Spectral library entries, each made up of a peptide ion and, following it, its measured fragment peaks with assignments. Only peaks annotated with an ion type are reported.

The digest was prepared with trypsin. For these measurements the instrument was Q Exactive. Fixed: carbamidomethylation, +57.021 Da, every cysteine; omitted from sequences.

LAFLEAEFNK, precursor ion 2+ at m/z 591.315
84.0813 7 imm(K-NH3)
86.0972 100 imm(L/I)
120.0811 76 imm(F)
129.1026 18 y1-H2O
130.0865 6 y1-NH3
147.1130 8 y1
157.1339 27 a2
185.1287 26 b2
201.0873 6 int(EA)
261.1571 22 y2
332.1974 13 b3
408.2247 22 y3
519.2557 8 y4-H2O
608.3046 27 y5
719.3353 11 y6-H2O
737.3469 39 y6
850.4311 29 y7
997.4991 22 y8
1068.5361 9 y9
Match confidence: 99%

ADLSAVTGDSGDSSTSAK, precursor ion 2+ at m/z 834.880
129.1017 4 y1-H2O
159.0754 20 a2
187.0704 16 b2
201.1232 21 y2-NH3
218.1488 9 y2
258.1429 11 int(SAV)
272.1591 12 a3
300.1543 12 b3
305.1819 17 y3
369.1751 43 b4-H2O
387.1857 12 b4
406.2306 16 y4
440.2127 20 b5-H2O
458.2208 14 b5
493.2582 17 y5
557.2968 5 b6
580.2902 35 y6
752.3358 12 y8
839.3702 42 y9
954.3893 10 y10
1011.4194 61 y11
1094.4526 10 y12-H2O
1112.4702 100 y12
1211.5281 30 y13
1282.5549 13 y14
1369.5900 7 y15
Match confidence: 99%

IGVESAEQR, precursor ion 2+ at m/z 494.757
101.0702 2 imm(Q)
102.0550 5 imm(E)
143.1172 4 a2
158.0915 4 y1-NH3
171.1124 21 b2
175.1184 15 y1
201.1228 9 int(VE-CO)
229.1172 6 int(VE)
240.0966 2 int(EQ-H2O)
258.1062 2 int(EQ)
270.1806 4 b3
286.1499 8 y2-NH3
303.1765 31 y2
432.2185 5 y3
503.2555 11 y4
572.2736 2 y5-H2O
573.2571 2 y5-NH3
590.2882 59 y5
701.3198 17 y6-H2O
719.3322 68 y6
818.3972 19 y7
857.4126 3 y8-H2O
875.4219 100 y8
Match confidence: 99%